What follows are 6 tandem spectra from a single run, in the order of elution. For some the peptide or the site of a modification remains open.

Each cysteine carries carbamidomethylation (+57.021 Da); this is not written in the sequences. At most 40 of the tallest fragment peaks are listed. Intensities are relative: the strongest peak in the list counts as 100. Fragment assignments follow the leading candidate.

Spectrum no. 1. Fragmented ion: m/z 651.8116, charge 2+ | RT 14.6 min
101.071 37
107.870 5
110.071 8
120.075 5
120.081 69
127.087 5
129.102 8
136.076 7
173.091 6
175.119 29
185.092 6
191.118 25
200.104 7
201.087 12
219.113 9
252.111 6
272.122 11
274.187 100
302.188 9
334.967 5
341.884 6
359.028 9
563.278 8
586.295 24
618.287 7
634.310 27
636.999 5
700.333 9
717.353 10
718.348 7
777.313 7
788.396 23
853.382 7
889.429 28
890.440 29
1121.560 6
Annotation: 175.119 -> y1, 586.295 -> y5, 700.333 -> y6, 201.087 -> b2, 272.122 -> b3, 853.382 -> b9-H2O, 173.091 -> a2, 101.071 -> Q immonium
Peptide: AEAAIM[Oxidation]NPGEQR (highly likely)
Chemical formula: C52H87N17O20S
Theoretical neutral mass: 1301.6034 Da
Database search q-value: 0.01
Protein: Clathrin heavy chain linker core motif domain-containing protein (PTTT1_LOCUS16091, A0A8J9S407)

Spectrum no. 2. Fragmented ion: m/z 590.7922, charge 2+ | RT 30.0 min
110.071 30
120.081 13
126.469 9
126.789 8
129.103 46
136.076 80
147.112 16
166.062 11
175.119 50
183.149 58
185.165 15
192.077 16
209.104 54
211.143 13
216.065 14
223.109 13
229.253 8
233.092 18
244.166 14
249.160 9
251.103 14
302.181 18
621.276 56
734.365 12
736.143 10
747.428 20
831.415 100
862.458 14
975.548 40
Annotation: 175.119 -> y1, 621.276 -> y5, 734.365 -> y6, 831.415 -> y7, 251.103 -> b2, 233.092 -> b2-H2O, 223.109 -> a2, 183.149 -> internal-PI-CO, 211.143 -> internal-PI, 136.076 -> Y immonium
Peptide: YSVPICTQGR (almost certain)
Chemical formula: C50H81N15O16S
Theoretical neutral mass: 1179.5706 Da
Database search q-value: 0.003
Protein: RNA helicase (PTTT1_LOCUS12444, A0A8J9X0P2)

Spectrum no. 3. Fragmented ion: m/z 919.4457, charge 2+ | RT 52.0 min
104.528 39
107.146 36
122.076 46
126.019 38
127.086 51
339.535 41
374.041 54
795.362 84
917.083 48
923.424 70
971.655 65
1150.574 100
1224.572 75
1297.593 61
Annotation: 795.362 -> y7, 923.424 -> y8, 1150.574 -> y10
Peptide: IPDTNFNLQGSYQQGR (about even)

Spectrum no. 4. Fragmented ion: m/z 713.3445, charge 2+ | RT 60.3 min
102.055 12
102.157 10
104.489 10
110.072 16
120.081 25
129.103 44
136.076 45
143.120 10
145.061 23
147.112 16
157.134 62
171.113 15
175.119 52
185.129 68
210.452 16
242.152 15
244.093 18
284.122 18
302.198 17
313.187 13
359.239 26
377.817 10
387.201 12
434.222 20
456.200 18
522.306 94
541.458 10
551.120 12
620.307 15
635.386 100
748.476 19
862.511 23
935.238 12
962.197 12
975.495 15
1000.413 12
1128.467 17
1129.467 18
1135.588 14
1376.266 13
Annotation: 147.112 -> y1, 434.222 -> y4, 620.307 -> y5, 1000.413 -> y8, 1128.467 -> y10, 185.129 -> b2, 129.103 -> y1-H2O, 157.134 -> a2, 313.187 -> internal-ALGA, 102.055 -> E immonium, 136.076 -> Y immonium, 1129.467 -> y10 13C
Peptide: LALGAGCYWGTEK (almost certain)
Chemical formula: C64H96N16O19S
Theoretical neutral mass: 1424.6758 Da
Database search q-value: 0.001
Protein: peptide-methionine (S)-S-oxide reductase (PHATRDRAFT_17362, B7FP23)

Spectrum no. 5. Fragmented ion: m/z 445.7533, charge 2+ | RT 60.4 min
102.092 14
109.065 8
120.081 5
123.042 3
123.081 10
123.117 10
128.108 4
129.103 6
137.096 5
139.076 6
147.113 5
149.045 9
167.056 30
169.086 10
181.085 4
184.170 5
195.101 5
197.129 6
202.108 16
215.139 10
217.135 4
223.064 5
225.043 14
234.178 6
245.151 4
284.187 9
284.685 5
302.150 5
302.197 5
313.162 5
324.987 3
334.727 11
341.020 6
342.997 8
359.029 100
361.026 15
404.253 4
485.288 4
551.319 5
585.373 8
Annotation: 147.113 -> y1, 404.253 -> y4, 551.319 -> y5, 129.103 -> y1-H2O, 215.139 -> a2, 120.081 -> F immonium
Peptide: ELPFGLSK (highly likely)
Chemical formula: C42H67N9O12
Theoretical neutral mass: 889.4909 Da
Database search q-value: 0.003
Protein: Uncharacterized protein (PHATRDRAFT_46187, B7G0C7)

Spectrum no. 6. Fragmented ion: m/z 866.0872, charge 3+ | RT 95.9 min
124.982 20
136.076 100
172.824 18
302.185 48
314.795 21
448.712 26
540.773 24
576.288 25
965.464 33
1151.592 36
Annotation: 965.464 -> y10, 448.712 -> b8²⁺, 540.773 -> b10²⁺, 1151.592 -> b11, 576.288 -> b11²⁺, 136.076 -> Y immonium
Peptide: NTGHLEFPLAAYVM[Oxidation]AGSADNGFVAK (about even)

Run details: Source organism: Phaeodactylum tricornutum. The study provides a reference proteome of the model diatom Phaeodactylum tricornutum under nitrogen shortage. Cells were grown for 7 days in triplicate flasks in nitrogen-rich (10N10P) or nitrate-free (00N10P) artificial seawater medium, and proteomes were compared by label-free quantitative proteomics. 20 µg protein stacked in NuPAGE gel, in-gel trypsin digestion, tip-based strong cation exchange into 4 fractions, C18 desalting; nanoLC (Reprosil C18, 140 min gradient) on Q Exactive HF, data-dependent MS/MS. Digestion protease: trypsin. Instrument: Q Exactive HF, HCD.